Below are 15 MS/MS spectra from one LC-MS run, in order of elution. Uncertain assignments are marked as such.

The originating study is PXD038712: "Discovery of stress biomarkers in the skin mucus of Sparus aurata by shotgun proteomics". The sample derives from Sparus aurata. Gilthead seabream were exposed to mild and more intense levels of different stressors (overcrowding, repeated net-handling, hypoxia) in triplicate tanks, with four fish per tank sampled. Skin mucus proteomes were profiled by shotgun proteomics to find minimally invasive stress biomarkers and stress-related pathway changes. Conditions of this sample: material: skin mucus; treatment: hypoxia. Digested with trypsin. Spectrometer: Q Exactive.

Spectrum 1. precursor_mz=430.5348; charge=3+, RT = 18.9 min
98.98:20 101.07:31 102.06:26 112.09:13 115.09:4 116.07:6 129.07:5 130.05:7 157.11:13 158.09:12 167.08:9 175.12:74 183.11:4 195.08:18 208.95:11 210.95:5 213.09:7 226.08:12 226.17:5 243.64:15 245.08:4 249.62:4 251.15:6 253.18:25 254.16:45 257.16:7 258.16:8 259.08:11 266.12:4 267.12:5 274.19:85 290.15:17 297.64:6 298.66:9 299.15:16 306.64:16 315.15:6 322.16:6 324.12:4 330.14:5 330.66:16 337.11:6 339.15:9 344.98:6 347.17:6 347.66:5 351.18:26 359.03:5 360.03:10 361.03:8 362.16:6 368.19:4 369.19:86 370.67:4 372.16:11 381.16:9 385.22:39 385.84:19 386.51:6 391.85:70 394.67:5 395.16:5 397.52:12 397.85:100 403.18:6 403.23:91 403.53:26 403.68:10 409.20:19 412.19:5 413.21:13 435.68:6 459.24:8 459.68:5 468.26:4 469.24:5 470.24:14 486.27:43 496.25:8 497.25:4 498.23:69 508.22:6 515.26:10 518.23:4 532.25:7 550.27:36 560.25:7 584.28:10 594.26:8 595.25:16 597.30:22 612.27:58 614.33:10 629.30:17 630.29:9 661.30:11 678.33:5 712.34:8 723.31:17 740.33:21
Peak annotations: no ion series assigned
Top candidate: not identified

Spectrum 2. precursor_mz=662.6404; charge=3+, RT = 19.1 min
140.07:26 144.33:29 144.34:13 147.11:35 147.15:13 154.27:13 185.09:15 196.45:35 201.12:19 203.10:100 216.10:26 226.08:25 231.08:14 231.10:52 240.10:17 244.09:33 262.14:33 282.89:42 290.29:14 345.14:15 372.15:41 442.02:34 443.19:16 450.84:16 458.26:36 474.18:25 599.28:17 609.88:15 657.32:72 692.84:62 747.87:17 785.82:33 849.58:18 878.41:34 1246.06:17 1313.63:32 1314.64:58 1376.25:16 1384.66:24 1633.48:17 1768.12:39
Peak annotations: 147.11 is y1 | 203.10 is a2 | 216.10 is int(EN-CO) | 226.08 is int(EN-H2O) | 231.10 is b2 | 244.09 is int(EN) | 262.14 is y2 | 345.14 is b3 | 372.15 is int(NEQ) | 443.19 is int(NEQA) | 458.26 is y4 | 474.18 is b4 | 657.32 is y12^2 | 692.84 is y13^2 | 747.87 is y14-H2O^2 | 878.41 is y16^2 | 1313.63 is y12 | 1384.66 is y13
Top candidate: TENEQAPENSGKNEPVDK (very likely, 90%)
Calculated monoisotopic mass: 1984.8974 Da
Intensity explained: 56%
Protein match: PDZ and LIM domain 5b (PDLIM5, A0A671XU18)

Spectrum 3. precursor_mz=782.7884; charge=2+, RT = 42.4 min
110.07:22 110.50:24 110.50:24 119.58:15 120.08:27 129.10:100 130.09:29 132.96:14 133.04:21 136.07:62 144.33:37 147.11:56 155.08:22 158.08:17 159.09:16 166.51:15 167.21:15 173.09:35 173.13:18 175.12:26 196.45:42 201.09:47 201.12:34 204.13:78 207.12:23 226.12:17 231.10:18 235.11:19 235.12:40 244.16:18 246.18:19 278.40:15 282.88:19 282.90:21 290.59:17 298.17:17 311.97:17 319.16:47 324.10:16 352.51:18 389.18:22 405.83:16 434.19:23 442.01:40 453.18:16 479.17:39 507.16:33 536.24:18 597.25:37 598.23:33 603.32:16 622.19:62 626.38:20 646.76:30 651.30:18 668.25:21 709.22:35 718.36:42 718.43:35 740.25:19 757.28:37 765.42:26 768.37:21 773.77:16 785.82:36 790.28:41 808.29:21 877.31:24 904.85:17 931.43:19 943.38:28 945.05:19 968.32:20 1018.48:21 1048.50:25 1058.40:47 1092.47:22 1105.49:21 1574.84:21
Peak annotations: 110.07 is immonium H | 129.10 is y1-H2O | 130.09 is y1-NH3 | 133.04 is immonium C(cam) | 136.07 is immonium Y | 147.11 is y1 | 204.13 is y2 | 319.16 is y3 | 434.19 is y4 | 479.17 is a4 | 507.16 is b4 | 536.24 is int(PHDSV) | 597.25 is y5 | 598.23 is y10^2 | 622.19 is b5 | 646.76 is y11^2 | 709.22 is b6 | 740.25 is y6-NH3 | 757.28 is y6 | 773.77 is precursor-H2O^2 | 790.28 is b7-H2O | 808.29 is b7 | 943.38 is y8 | 968.32 is b8 | 1058.40 is y9
Top candidate: C[Pyro-carbamidomethyl]EPHDSVC[Carbamidomethyl]YDDGK (likely, 75%)

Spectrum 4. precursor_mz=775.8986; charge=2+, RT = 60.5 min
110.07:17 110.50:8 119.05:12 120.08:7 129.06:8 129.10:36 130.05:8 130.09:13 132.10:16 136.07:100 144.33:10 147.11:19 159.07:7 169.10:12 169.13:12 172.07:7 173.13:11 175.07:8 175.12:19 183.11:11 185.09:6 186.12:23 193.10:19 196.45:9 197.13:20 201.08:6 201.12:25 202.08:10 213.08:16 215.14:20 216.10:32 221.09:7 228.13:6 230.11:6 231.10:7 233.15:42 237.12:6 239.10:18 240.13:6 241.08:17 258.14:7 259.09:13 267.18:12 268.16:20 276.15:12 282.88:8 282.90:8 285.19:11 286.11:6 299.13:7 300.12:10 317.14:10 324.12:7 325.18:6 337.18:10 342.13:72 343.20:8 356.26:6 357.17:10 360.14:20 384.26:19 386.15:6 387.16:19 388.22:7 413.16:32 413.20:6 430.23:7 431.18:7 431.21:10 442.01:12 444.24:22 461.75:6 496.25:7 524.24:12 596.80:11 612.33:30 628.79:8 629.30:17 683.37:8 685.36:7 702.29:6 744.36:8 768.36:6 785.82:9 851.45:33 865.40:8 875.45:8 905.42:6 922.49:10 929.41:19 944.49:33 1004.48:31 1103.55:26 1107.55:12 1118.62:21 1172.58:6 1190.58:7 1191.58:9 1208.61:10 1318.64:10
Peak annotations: 132.10 is y1 | 169.10 is b2-NH3 | 186.12 is b2 | 215.14 is y2-H2O | 233.15 is y2 | 267.18 is b3-H2O | 268.16 is b3-NH3 | 285.19 is b3 | 343.20 is y3-H2O | 356.26 is a4 | 384.26 is b4 | 430.23 is y4-H2O | 431.21 is y4-NH3 | 875.45 is b9 | 1004.48 is b10 | 1103.55 is b11 | 1172.58 is b12-H2O | 1190.58 is b12 | 1191.58 is b12 M+1 | 1318.64 is b13
Top candidate: GKVVSSSTEEVSQTL (near certain, 99%)
Calculated monoisotopic mass: 1549.7835 Da
Intensity explained: 21%
Protein match: Keratin, type I cytoskeletal 13-like (LOC115575999, A0A671WEC4)

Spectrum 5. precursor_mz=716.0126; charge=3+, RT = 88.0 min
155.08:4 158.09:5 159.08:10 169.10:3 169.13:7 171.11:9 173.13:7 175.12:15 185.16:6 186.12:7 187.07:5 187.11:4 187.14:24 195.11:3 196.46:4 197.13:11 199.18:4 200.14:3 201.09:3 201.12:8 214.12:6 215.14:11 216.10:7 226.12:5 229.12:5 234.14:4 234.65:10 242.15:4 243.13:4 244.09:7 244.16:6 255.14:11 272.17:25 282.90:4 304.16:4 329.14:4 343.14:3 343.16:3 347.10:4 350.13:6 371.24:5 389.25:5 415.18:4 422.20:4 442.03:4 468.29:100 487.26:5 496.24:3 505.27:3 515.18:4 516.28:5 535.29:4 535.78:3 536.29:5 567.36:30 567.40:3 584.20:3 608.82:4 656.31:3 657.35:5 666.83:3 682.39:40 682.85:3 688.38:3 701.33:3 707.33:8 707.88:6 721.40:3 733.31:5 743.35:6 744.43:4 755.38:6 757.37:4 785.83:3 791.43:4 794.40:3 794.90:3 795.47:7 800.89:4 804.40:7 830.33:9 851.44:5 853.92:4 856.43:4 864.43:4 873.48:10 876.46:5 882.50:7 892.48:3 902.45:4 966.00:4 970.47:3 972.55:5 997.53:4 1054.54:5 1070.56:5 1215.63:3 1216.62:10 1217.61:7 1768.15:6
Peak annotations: 158.09 is y1-NH3 | 159.08 is a2 | 169.13 is int(VP-CO) | 173.13 is int(SL-CO) | 175.12 is y1 | 186.12 is y3^2 | 187.07 is b2 | 197.13 is int(VP) | 201.12 is int(SL) | 214.12 is int(VGG) | 229.12 is int(LD) | 234.65 is y4^2 | 255.14 is y2-NH3 | 272.17 is y2 | 350.13 is b3 | 371.24 is y3 | 468.29 is y4 | 567.36 is y5 | 682.39 is y6 | 795.47 is y7 | 882.50 is y8 | 997.53 is y9 | 1054.54 is y10
Top candidate: GEYGSRVGGGGGGGDSLDVPVPR selected as M+1 (near certain, 99%)
Calculated monoisotopic mass: 2144.0247 Da
Intensity explained: 47%
Protein match: Far upstream element (FUSE) binding protein 1 (FUBP1, A0A671VBB2)

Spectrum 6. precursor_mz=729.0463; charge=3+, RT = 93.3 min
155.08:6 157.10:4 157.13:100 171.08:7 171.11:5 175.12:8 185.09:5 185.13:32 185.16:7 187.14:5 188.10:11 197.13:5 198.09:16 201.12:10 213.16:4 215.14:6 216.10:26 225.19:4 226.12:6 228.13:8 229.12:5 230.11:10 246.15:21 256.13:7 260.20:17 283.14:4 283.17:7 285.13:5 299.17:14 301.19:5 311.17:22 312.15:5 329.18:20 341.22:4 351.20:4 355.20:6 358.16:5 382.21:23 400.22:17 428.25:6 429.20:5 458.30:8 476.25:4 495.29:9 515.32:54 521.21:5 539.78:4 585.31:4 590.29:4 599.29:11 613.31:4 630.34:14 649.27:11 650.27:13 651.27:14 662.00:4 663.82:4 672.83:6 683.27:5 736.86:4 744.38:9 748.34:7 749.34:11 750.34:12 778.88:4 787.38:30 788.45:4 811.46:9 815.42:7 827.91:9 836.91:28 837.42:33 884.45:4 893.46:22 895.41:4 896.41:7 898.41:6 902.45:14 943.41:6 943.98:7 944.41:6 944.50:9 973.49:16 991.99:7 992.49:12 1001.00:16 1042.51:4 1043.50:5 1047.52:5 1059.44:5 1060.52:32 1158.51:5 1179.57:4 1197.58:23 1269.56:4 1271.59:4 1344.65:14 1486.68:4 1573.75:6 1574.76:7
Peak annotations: 155.08 is int(GP) | 157.13 is a2 | 185.13 is b2 | 185.16 is int(LV-CO) | 187.14 is int(TL-CO) | 188.10 is int(NT-CO) | 197.13 is int(TL-H2O) | 198.09 is int(NT-H2O) | 201.12 is int(VT) | 213.16 is int(LV) | 215.14 is int(TL) | 216.10 is int(NT) | 228.13 is int(IN) | 230.11 is int(TQ) | 256.13 is int(GPT) | 260.20 is y2 | 285.13 is int(FH) | 299.17 is b3 | 311.17 is int(INT-H2O) | 329.18 is int(INT) | 382.21 is b4-H2O | 400.22 is b4 | 428.25 is int(NTLV) | 458.30 is y4 | 476.25 is int(VTQF) | 495.29 is b5-H2O | 515.32 is y5 | 590.29 is y12-H2O^2 | 599.29 is y12^2 | 630.34 is y6 | 663.82 is y13-H2O^2 | 672.83 is y13^2 | 736.86 is y14^2 | 744.38 is y7 | 787.38 is y15^2 | 815.42 is y8 | 827.91 is y16-H2O^2 | 836.91 is y16^2 | 837.42 is y16^2 M+1 | 893.46 is y17^2 | 902.45 is y9 | 943.98 is y18^2 | 973.49 is y10 | 991.99 is y19-H2O^2 | 992.49 is y19-NH3^2 | 1001.00 is y19^2 | 1042.51 is y11-H2O | 1043.50 is y11-NH3 | 1060.52 is y11 | 1179.57 is y12-H2O | 1197.58 is y12 | 1344.65 is y13 | 1573.75 is y15 | 1574.76 is y15 M+1
Top candidate: AINTLVTQFHSASANN[Deamidated]GPTLK (near certain, 99%)
Calculated monoisotopic mass: 2184.1175 Da
Intensity explained: 73%
Protein match: S100/CaBP-9k-type calcium binding subdomain domain-containing protein (s100v2, A0A671UBC5)

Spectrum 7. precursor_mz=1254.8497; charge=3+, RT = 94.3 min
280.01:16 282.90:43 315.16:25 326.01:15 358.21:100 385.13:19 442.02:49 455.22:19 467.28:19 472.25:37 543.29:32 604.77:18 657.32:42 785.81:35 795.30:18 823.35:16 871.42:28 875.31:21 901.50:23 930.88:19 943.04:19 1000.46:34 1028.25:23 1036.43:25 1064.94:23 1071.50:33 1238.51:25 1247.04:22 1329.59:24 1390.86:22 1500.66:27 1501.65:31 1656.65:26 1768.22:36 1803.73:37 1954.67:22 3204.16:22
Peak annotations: 358.21 is y3 | 385.13 is int(PDGD) | 455.22 is y4-NH3 | 472.25 is y4 | 543.29 is y5 | 657.32 is y6 | 871.42 is y8 | 875.31 is b7 | 1000.46 is y9 | 1036.43 is y21^2 | 1064.94 is y22^2 | 1071.50 is y10 | 1247.04 is y26-NH3^2 | 1329.59 is y13 | 1501.65 is y15
Top candidate: NDQDTWDYTNPNLGGPDGDADGN[Deamidated]GSNAEDVNANPNK (likely, 65%)

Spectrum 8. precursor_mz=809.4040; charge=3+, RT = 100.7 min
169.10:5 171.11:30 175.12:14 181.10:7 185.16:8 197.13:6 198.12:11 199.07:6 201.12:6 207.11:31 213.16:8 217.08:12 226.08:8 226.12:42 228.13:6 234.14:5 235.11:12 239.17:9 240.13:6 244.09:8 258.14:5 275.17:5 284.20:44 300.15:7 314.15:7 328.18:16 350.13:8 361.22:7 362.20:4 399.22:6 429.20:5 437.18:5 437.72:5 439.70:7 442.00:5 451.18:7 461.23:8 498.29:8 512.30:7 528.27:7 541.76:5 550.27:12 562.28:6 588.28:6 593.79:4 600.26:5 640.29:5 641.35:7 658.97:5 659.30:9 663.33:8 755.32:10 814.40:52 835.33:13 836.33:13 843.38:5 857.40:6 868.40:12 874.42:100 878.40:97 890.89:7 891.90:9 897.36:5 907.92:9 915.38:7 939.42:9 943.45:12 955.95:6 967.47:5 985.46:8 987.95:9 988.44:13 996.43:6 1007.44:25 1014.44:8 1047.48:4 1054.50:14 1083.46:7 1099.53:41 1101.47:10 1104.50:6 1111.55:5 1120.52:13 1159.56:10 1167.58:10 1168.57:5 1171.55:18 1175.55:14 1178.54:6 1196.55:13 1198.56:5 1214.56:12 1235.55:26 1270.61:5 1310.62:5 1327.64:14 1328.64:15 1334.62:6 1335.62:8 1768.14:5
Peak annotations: 226.08 is b2-H2O | 244.09 is b2 | 258.14 is y2-NH3 | 275.17 is y2 | 437.72 is y8^2 | 461.23 is y4 | 541.76 is y10-NH3^2 | 550.27 is y10^2 | 562.28 is y5 | 600.26 is int(PNTTGE) | 663.33 is y6 | 857.40 is y8-NH3 | 874.42 is y8 | 897.36 is b7-H2O | 915.38 is b7 | 985.46 is y9-NH3 | 996.43 is b8-H2O | 1014.44 is b8 | 1083.46 is b9-H2O | 1099.53 is y10 | 1101.47 is b9 | 1196.55 is b10-H2O | 1214.56 is b10 | 1310.62 is b11-NH3 | 1327.64 is b11 | 1328.64 is b11 M+1
Top candidate: ENFC[Carbamidomethyl]NIHVSLIPQPNTTGEQK (very likely, 90%)
Calculated monoisotopic mass: 2425.1696 Da
Intensity explained: 27%
Protein match: CTP synthase (CTPS1, A0A671WKC8)

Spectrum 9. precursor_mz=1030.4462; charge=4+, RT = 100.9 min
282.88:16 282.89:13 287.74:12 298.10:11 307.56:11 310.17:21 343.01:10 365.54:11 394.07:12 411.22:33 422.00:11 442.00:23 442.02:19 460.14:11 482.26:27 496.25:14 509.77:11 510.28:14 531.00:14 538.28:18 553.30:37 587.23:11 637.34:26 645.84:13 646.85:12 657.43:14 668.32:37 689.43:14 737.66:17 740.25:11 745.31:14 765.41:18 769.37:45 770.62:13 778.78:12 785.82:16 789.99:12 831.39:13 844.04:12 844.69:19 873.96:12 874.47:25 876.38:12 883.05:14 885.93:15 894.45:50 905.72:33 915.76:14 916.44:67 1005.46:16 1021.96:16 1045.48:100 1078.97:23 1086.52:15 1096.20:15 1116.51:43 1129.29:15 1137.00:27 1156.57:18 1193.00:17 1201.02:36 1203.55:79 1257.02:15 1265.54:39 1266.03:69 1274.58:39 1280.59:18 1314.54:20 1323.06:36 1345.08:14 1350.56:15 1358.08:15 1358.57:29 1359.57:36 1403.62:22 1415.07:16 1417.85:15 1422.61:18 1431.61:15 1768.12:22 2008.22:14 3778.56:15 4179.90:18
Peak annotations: 310.17 is y2 | 411.22 is y3 | 482.26 is y4 | 496.25 is b9^2 | 510.28 is a5 | 538.28 is b5 | 553.30 is y5 | 637.34 is b6 | 668.32 is y6 | 765.41 is b7 | 769.37 is y7 | 831.39 is b15^2 | 844.04 is b22^3 | 894.45 is b8 | 916.44 is y8 | 1021.96 is b18^2 | 1045.48 is y9 | 1078.97 is b19^2 | 1116.51 is y10 | 1201.02 is b21^2 | 1203.55 is y11 | 1257.02 is b22-NH3^2 | 1265.54 is b22^2 | 1266.03 is b22^2 M+1 | 1274.58 is y12 | 1314.54 is b23-NH3^2 | 1323.06 is b23^2 | 1358.57 is b24^2 | 1403.62 is y13
Top candidate: VMVAHVQEPLNAENEHDENDEEN[Deamidated]AEASAEFTDAATYK (toss-up, 45%); alternatively VMVAHVQEPLNAENEHDENDEENAEASAEFTDAATYK selected as M+1 (toss-up, 40%); alternatively VMVAHVQEPLN[Deamidated]AENEHDENDEENAEASAEFTDAATYK (long shot, 5%); alternatively VMVAHVQEPLNAENEHDEN[Deamidated]DEENAEASAEFTDAATYK (long shot, 5%)
Protein match: Moesin a (MSN, A0A671WQX7)

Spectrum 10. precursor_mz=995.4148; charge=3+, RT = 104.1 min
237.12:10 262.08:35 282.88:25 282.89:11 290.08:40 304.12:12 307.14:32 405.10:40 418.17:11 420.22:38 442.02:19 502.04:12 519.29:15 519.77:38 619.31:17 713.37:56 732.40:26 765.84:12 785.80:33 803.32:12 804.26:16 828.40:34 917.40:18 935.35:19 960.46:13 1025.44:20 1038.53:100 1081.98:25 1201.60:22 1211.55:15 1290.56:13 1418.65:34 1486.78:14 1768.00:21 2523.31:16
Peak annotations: 262.08 is a2 | 290.08 is b2 | 307.14 is y2 | 405.10 is b3 | 420.22 is y3 | 519.29 is y4 | 519.77 is y9^2 | 619.31 is int(PLDGHV) | 713.37 is y6 | 804.26 is b7-H2O | 828.40 is y7 | 917.40 is y16^2 | 935.35 is b8 | 1025.44 is y18^2 | 1038.53 is y9 | 1081.98 is y19^2 | 1201.60 is y10 | 1290.56 is y23^2 | 1418.65 is y12
Top candidate: C[Carbamidomethyl]EDC[Carbamidomethyl]GSLLSEGDN[Deamidated]QGC[Carbamidomethyl]YPLDGHVLC[Carbamidomethyl]K (likely, 75%); alternatively C[Carbamidomethyl]EDC[Carbamidomethyl]GSLLSEGDNQ[Deamidated]GC[Carbamidomethyl]YPLDGHVLC[Carbamidomethyl]K (long shot, 15%)
Too few site-determining ions to place the modification firmly.
Protein match: LIM domain containing preferred translocation partner in lipoma (LPP, A0A671UUK3)

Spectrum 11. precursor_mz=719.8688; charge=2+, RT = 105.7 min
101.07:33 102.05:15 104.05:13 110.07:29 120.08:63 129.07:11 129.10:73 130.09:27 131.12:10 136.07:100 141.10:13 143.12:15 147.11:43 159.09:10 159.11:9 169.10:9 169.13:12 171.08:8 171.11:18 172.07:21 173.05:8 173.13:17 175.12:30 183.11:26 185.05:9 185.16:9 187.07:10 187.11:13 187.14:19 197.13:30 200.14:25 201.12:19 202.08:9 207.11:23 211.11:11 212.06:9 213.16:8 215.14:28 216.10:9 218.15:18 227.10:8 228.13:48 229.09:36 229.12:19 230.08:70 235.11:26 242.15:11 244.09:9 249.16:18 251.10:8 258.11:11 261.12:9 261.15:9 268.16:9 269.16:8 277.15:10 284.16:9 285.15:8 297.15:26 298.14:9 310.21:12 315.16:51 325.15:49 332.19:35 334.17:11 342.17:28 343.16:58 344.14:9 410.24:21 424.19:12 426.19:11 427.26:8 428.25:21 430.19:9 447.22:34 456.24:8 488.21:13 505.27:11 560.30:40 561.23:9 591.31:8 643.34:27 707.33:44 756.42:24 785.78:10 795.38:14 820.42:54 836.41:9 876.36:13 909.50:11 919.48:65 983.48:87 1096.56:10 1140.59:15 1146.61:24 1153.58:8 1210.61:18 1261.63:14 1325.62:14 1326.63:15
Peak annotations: 104.05 is immonium M | 129.10 is y1-H2O | 130.09 is y1-NH3 | 136.07 is immonium Y | 147.11 is y1 | 200.14 is y2-H2O | 201.12 is a2 | 211.11 is b2-H2O | 218.15 is y2 | 228.13 is int(GGI) | 229.12 is b2 | 230.08 is int(N[Deamidated]GG) | 315.16 is y3-NH3 | 325.15 is b4-H2O | 332.19 is y3 | 334.17 is int(GIY) | 343.16 is b4 | 424.19 is int(YLM[Oxidation]) | 428.25 is a5 | 430.19 is y4-NH3 | 447.22 is y4 | 456.24 is b5 | 560.30 is y5 | 643.34 is y6-CH4SO | 707.33 is y6 | 756.42 is y7-CH4SO | 820.42 is y7 | 919.48 is y8-CH4SO | 983.48 is y8 | 1096.56 is y9 | 1146.61 is y11-CH4SO | 1153.58 is y10 | 1210.61 is y11 | 1261.63 is y12-CH4SO | 1325.62 is y12 | 1326.63 is y12 M+1
Top candidate: IN[Deamidated]GGIYLM[Oxidation]IDNAK (very likely, 95%)
Calculated monoisotopic mass: 1437.7174 Da
Intensity explained: 56%
Protein match: Keratin, type I cytoskeletal 13-like (LOC115575999, A0A671WEC4)

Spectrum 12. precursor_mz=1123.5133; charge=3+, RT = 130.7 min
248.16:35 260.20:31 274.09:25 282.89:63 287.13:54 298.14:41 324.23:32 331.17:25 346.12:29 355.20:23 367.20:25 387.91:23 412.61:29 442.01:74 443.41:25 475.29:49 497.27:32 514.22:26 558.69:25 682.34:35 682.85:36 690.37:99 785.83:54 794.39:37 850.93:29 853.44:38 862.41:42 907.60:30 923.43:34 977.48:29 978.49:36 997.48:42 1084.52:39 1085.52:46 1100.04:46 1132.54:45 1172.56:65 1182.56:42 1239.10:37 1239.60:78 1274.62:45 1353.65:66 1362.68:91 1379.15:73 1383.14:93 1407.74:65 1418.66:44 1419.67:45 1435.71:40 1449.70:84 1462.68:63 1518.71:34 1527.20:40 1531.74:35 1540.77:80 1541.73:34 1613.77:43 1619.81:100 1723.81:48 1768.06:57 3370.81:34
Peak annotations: 260.20 is y2 | 298.14 is b3-H2O | 346.12 is int(TDE) | 475.29 is y4 | 977.48 is y10 | 978.49 is y10 M+1 | 1182.56 is y22^2 | 1239.10 is y23^2 | 1239.60 is y23^2 M+1 | 1274.62 is y24^2 | 1383.14 is y26^2 | 1407.74 is y14 | 1418.66 is y27^2 | 1619.81 is y16
Top candidate: VTDESAGC[Carbamidomethyl]ALTC[Carbamidomethyl]AQFHPDGLIFGTGTADSQIK selected as M+1 (likely, 65%)

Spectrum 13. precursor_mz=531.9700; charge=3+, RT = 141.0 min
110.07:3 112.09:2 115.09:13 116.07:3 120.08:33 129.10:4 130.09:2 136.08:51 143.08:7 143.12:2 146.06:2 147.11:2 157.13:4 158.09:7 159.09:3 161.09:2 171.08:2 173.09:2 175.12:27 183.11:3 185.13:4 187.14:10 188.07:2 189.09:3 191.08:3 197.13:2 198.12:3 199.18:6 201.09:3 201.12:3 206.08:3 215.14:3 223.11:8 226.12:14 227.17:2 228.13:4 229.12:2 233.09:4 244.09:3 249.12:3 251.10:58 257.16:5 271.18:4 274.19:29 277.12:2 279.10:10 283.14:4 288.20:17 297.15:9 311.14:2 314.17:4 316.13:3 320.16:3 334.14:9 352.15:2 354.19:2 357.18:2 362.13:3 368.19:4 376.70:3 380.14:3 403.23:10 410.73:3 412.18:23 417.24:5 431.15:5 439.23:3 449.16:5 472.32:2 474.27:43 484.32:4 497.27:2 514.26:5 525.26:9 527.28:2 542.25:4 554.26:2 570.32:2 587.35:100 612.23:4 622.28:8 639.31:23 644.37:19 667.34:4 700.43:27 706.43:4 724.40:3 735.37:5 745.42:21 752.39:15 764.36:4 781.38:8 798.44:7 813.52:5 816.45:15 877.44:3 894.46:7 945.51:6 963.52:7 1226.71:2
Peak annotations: 112.09 is immonium R-NH3 | 115.09 is a2 | 143.08 is b2 | 158.09 is y1-NH3 | 175.12 is y1 | 257.16 is y2-NH3 | 274.19 is y2 | 297.15 is int(APQ) | 314.17 is int(LAE) | 368.19 is b4 | 403.23 is y3 | 412.18 is int(PQAD) | 439.23 is b5 | 474.27 is y4 | 525.26 is int(PQADL) | 554.26 is b6 | 570.32 is y5-NH3 | 587.35 is y5 | 639.31 is int(PQADLN) | 667.34 is b7 | 700.43 is y6 | 764.36 is b8-NH3 | 781.38 is b8 | 813.52 is y7 | 877.44 is b9-NH3 | 894.46 is b9 | 1226.71 is y11
Top candidate: AAPQADLNLILAEVR (near certain, 99%)
Calculated monoisotopic mass: 1592.8886 Da
Intensity explained: 44%
Protein match: Keratin, type I cytoskeletal 13-like (LOC115576003, A0A671WE89)

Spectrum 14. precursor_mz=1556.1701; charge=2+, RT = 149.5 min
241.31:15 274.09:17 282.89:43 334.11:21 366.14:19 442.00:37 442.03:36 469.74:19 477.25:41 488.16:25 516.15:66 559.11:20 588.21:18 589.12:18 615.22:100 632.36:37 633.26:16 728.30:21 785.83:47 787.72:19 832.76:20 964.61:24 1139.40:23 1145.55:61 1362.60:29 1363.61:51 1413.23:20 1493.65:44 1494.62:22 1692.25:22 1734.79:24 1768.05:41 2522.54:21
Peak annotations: 477.25 is y4 | 488.16 is a4 | 516.15 is b4 | 615.22 is b5 | 728.30 is b6 | 1145.55 is y11 | 1362.60 is y13 | 1493.65 is y14 | 1734.79 is y17
Top candidate: C[Pyro-carbamidomethyl]DAWVINSMTESGAIMGC[Carbamidomethyl]PNAATVDGC[Carbamidomethyl]LK (long shot, 35%)

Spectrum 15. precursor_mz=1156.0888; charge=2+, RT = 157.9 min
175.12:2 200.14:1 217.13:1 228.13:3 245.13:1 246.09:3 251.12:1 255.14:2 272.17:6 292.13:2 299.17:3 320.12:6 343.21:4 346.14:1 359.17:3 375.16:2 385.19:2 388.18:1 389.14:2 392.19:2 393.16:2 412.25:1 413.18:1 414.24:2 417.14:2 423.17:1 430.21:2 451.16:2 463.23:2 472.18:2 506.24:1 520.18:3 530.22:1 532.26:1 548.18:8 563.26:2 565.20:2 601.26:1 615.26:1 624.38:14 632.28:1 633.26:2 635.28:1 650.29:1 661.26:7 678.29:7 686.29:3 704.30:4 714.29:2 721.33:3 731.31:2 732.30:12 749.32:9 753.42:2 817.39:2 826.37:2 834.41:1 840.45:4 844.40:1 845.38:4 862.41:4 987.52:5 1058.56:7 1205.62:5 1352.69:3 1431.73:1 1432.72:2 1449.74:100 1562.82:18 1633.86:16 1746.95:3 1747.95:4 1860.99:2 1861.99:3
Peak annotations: 175.12 is y1 | 200.14 is int(NL-CO) | 217.13 is int(PF-CO) | 228.13 is int(NL) | 245.13 is int(PF) | 246.09 is int(MN) | 255.14 is y2-NH3 | 272.17 is y2 | 292.13 is a3 | 299.17 is int(NLA) | 320.12 is b3 | 343.21 is y3 | 359.17 is int(MNL) | 392.19 is int(PFF) | 393.16 is int(FMN) | 412.25 is int(NLAL) | 414.24 is y4 | 423.17 is a4 | 430.21 is int(MNLA) | 451.16 is b4 | 463.23 is int(PFFA) | 506.24 is int(FMNL) | 548.18 is b5-NH3 | 565.20 is b5 | 624.38 is y6 | 650.29 is a6 | 661.26 is b6-NH3 | 678.29 is b6 | 721.33 is a7 | 731.31 is b7-H2O | 732.30 is b7-NH3 | 749.32 is b7 | 753.42 is y7 | 834.41 is a8 | 840.45 is y8 | 844.40 is b8-H2O | 845.38 is b8-NH3 | 862.41 is b8 | 987.52 is y9 | 1058.56 is y10 | 1205.62 is y11 | 1352.69 is y12 | 1431.73 is y13-H2O | 1432.72 is y13-NH3 | 1449.74 is y13 | 1562.82 is y14 | 1633.86 is y15 | 1746.95 is y16 | 1747.95 is y16 M+1 | 1860.99 is y17 | 1861.99 is y17 M+1
Top candidate: N[Deamidated]GFMNLALPFFAFSEPIAAPR (likely, 80%)